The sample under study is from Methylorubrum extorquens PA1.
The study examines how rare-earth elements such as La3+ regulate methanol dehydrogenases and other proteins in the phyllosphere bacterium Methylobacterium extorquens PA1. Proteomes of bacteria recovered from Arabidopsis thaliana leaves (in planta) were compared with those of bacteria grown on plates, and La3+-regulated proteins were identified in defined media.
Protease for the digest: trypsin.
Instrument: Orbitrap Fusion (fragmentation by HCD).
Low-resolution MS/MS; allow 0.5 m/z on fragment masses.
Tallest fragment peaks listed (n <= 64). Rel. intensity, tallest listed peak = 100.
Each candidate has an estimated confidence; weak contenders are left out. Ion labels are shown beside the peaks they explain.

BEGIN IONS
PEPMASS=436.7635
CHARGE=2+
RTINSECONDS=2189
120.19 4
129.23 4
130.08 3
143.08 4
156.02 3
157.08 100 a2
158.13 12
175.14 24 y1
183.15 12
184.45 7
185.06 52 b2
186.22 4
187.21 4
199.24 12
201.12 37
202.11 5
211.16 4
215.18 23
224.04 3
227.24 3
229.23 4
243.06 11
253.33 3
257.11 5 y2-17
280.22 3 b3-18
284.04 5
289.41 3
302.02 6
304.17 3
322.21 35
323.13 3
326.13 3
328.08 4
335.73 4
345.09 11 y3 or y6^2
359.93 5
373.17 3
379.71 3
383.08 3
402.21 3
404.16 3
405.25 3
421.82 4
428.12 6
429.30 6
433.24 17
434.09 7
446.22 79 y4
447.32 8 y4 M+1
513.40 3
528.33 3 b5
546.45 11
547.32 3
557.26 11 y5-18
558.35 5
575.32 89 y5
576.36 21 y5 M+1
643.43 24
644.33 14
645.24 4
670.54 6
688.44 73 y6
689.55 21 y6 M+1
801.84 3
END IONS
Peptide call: ALIETAVR, 0.99
Modifications: none
Chemical formula: C38H69N11O12
Mass error: -0.3 ppm
Matched intensity: 58%
Backbone bonds with an ion: 5 of 7
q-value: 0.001
Stretches of unproven order: A1-L2, A6-V7